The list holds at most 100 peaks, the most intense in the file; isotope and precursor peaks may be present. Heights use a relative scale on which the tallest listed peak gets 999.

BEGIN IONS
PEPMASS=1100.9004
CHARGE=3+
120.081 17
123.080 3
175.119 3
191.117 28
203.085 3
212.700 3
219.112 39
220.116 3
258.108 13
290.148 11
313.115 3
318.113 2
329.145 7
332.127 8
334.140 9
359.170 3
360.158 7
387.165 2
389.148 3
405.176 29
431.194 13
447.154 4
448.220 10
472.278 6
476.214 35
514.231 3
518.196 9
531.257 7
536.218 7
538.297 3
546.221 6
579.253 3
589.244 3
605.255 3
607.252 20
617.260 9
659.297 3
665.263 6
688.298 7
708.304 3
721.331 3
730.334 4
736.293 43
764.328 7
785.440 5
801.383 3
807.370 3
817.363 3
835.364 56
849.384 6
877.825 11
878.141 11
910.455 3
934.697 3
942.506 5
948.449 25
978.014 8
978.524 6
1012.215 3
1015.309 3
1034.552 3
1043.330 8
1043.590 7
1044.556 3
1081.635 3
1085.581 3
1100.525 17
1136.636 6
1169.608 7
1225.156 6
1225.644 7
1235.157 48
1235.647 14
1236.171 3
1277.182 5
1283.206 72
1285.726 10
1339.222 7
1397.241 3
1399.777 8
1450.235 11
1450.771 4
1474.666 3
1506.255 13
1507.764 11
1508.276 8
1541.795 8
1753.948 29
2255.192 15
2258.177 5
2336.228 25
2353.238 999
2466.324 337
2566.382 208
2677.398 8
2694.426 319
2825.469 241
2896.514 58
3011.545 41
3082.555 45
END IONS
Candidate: AFADAMEVIPSTLAENAGLNPISTVTELRNR (prob. 90%)
PTMs: none
Formula: C142H234N40O48S
Monoisotopic mass: 3299.6820 Da
Error: -0.8 ppm
Cleavages seen: 16 of 30
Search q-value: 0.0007
Precursor neutral mass: 3299.679 Da
Order taken from the database: A1-F2, P10-T12, E15-A17, G18-L19, P21-I22, S23-N30
Annotated peaks: 175.119 (y1+); 538.297 (y9++); 1285.726 (y11+); 1399.777 (y12+); 785.440 (y14++); 942.506 (y17++); 978.014 (y18++); 1034.552 (y19++); 2353.238 (y22+); 2466.324 (y23+); 1283.206 (y24++); 2694.426 (y25+); 2825.469 (y26+); 2896.514 (y27+); 3011.545 (y28+); 1506.255 (y28++); 3082.555 (y29+); 1541.795 (y29++); 219.112 (b2+); 290.148 (b3+); 405.176 (b4+); 476.214 (b5+); 607.252 (b6+); 736.293 (b7+); 835.364 (b8+); 948.449 (b9+); 2336.228 (y22-NH3+); 1225.156 (y23-NH3++); 2677.398 (y25-NH3+); 1339.222 (y25-NH3++); 387.165 (b4-H2O+); 589.244 (b6-H2O+); 817.363 (b8-H2O+); 191.117 (a2+); 448.220 (a5+); 708.304 (a7+); 807.370 (a8+); 203.085 (AM internal); 258.108 (ADA internal); 318.113 (DAM internal); 332.127 (AME internal); 334.140 (FAD internal); 360.158 (MEV internal); 389.148 (ADAM internal); 431.194 (AMEV internal); 447.154 (DAME internal); 120.081 (Imm-F); 220.116 (b2+ isotope); 978.524 (y18++ isotope)

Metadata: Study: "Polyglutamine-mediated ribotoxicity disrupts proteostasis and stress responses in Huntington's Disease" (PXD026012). Species listed for the study: Homo sapiens and Mus musculus. Sample details: method: HCD, Orbitrap MS/MS peak list (MaxQuant). Proteolysis: trypsin. Multiply charged fragments may be listed at their singly charged m/z, since the data were charge-deconvoluted.